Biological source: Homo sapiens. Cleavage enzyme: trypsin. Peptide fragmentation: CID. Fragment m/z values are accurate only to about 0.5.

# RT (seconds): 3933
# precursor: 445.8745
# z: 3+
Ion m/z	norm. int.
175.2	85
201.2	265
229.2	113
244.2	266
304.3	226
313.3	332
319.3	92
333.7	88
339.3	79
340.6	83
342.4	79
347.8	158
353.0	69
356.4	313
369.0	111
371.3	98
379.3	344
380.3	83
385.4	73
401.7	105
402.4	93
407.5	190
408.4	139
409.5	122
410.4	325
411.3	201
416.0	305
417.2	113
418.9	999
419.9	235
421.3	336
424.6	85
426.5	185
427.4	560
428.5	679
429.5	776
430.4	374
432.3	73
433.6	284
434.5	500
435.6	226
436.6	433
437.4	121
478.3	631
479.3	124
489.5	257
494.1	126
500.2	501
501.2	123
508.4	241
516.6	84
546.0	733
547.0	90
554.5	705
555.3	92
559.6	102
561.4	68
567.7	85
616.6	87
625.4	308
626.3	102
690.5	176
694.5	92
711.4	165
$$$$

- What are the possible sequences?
  * DIRDPNFC(+71.04)ER (90%)

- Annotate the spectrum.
  175.2 -> y1+ | 304.3 -> y2+ | 478.3 -> y3+ | 625.4 -> y4+ | 313.3 -> y4++ | 418.9 -> y6++ | 554.5 -> y8++ | 229.2 -> b2+ | 385.4 -> b3+ | 500.2 -> b4+ | 711.4 -> b6+ | 356.4 -> b6++ | 201.2 -> a2+ | 479.3 -> y3+ isotope | 501.2 -> b4+ isotope | 626.3 -> y4+ isotope

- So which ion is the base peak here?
  The ion at m/z 418.9 is y6++, corresponding to the last 6 residues (PNFCER), charge 2+.

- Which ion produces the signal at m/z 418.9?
  Peak at m/z 418.9, assigned y6++: the last 6 residues (PNFCER), charge 2+.